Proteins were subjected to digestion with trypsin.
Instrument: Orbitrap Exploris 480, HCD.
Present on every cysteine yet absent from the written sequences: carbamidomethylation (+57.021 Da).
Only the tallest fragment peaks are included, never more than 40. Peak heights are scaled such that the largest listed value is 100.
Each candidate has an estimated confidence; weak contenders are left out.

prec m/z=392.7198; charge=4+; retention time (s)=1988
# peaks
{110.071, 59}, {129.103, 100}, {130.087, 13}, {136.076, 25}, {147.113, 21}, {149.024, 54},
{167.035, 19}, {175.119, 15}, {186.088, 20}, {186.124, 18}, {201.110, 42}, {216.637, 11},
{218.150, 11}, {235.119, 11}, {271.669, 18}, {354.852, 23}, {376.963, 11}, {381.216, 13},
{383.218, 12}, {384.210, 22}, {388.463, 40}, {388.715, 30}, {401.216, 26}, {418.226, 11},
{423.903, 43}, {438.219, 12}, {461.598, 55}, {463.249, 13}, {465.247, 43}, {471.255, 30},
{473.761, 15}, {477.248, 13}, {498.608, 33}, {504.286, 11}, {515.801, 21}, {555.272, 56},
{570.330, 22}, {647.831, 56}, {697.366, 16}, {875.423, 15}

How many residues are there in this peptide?
The peptide is 13 residues long.

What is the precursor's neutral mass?
Subtract 1.00728 from the m/z and multiply the result by 4: 1566.850 Da.

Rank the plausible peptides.
1. GQIPRPRPQHPER (high)

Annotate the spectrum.
110.071 immonium H, 461.598 y11^3, 465.247 b12^3, 423.903 y10^3, 201.110 y3^2, 388.463 p-NH3^4, 388.715 p-NH3^4 13C, 401.216 y3, 515.801 b9^2, 186.088 b2, 175.119 y1, 504.286 y12^3

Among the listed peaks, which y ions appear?
y1, y3, y10, y11 and y12.

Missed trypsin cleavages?
None.